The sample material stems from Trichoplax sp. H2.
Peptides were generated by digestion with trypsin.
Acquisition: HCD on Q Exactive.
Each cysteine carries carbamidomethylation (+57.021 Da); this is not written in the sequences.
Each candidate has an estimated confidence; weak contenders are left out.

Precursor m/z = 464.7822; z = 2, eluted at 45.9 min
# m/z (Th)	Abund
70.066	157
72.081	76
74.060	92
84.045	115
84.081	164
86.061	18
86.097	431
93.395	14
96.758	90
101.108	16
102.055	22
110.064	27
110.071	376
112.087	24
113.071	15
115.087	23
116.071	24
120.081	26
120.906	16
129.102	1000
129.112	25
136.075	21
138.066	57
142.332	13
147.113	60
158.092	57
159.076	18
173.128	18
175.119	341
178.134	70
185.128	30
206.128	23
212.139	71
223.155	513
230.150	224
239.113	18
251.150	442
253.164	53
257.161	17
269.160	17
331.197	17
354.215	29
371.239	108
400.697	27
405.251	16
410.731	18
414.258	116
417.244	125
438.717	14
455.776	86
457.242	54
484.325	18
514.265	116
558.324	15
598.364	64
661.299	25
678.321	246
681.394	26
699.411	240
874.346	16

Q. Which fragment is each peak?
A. y1 175.12, y3 371.24, y4 484.33, y5 598.36, y6 699.41, y7++ 414.26, b2 230.15, b3 331.20, b5 558.32, y1-NH3 158.09, y2-NH3 257.16, y3-NH3 354.22, y7-H2O++ 405.25, b2-H2O 212.14, a1 74.06, p-H2O++ 455.78, immonium P 70.07, immonium V 72.08, immonium K-NH3 84.08, immonium L/I 86.10, immonium K 101.11, immonium R-NH3 112.09, immonium R 129.11

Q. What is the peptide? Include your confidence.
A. {"TKTNLPVR": "99%"}

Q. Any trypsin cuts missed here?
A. Number missed: 1, directly after K2.

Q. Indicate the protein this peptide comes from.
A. Aminopeptidase (TRIADDRAFT_35766, B3RU54, Trichoplax adhaerens), residues 242 to 249.